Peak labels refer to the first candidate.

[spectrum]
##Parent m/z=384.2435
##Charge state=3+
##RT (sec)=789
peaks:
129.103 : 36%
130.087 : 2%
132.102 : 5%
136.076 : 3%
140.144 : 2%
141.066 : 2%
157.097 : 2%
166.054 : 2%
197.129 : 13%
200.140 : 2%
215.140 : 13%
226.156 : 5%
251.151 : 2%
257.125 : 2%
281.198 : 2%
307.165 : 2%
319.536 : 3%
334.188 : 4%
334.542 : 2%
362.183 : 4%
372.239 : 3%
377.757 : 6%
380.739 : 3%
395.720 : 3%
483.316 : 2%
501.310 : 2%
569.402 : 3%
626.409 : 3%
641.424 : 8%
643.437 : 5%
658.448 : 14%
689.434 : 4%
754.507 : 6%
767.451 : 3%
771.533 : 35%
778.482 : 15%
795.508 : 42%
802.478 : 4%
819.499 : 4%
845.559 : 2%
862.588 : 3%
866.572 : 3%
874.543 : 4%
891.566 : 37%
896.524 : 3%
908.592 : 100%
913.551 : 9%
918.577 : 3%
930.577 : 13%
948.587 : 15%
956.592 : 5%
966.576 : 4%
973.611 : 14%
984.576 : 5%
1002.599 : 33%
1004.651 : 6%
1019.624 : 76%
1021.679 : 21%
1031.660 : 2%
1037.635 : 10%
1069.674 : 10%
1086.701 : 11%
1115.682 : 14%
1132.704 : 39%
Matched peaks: 132.102 = y1 +L, 643.437 = y5, 771.533 = y6 +K, 908.592 = y7 +H, 1021.679 = y8 +L, 948.587 = b7, 1019.624 = b8 +A, 626.409 = y5-17, 754.507 = y6-17, 377.757 = y6-17^2, 891.566 = y7-17, 1004.651 = y8-17, 362.183 = b3-18, 802.478 = b6-18, 930.577 = b7-18, 1002.599 = b8-17, 501.310 = b8-18^2, 215.140 = a2, 200.140 = internal KA, 251.151 = internal LH, 569.402 = internal KRRK
Best hit: ELHKRRKAL
Conf.: almost certain
Monoisotopic mass: 1149.7095 Da
Precursor mass error: -0.7 ppm
Explained intensity: 55%
Bond coverage: 6 of 8
Protein: Serine/threonine-protein kinase PLK1 (PLK1, P53350)
Protein positions: 140-148
Protein's organism: Homo sapiens
Neutral mass: 1149.709 Da
Order not fixed by the main ion series: R5-K7

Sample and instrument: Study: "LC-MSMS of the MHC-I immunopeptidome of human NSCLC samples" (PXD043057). The specimen is from Homo sapiens. Recorded for this sample: material: lung tumor tissue; clinical group: non-small cell lung carcinoma; extract: MHC class I immunoprecipitation (W6/32), eluted peptides. Digestion protocol: none (no protease). Data were collected on orbitrap.